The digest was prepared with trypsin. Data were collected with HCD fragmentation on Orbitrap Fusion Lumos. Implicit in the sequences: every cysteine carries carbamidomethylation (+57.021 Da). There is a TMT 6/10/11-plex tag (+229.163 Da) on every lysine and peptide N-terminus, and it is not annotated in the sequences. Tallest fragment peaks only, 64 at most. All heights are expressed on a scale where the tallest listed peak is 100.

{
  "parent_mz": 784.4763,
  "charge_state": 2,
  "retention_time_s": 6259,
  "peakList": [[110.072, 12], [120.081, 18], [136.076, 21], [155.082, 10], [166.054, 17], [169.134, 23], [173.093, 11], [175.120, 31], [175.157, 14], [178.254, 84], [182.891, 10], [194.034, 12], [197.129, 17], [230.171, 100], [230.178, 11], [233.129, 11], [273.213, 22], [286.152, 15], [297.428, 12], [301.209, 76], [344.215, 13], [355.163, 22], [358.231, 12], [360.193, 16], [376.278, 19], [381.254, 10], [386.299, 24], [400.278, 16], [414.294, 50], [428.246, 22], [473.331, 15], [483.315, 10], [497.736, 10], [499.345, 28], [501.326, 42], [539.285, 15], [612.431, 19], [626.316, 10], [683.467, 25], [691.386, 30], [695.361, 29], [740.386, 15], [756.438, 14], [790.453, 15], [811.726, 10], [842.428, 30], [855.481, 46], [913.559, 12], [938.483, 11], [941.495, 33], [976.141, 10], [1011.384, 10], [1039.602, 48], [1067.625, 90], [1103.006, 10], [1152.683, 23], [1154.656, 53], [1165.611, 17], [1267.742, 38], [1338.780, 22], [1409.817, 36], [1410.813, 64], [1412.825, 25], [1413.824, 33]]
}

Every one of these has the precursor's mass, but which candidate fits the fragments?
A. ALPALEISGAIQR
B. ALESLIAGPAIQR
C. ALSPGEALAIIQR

Option C, ALSPGEALAIIQR. Matched fragment ions of the b and y series: 6 for A, 6 for B and 11 for C.

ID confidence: 0.99
Ions assigned: y1+ = 175.120, y8+ = 913.559, y10+ = 1067.625, y11+ = 1154.656, y12+ = 1267.742, b1+ = 301.209, b2+ = 414.294, b3+ = 501.326, b7+ = 855.481, b9+ = 1039.602, b10+ = 1152.683, y2-NH3+ = 286.152, b3-H2O+ = 483.315, a1+ = 273.213, a2+ = 386.299, a3+ = 473.331, internal PGEA = 355.163, internal PGEALA = 539.285, whole tag = 230.171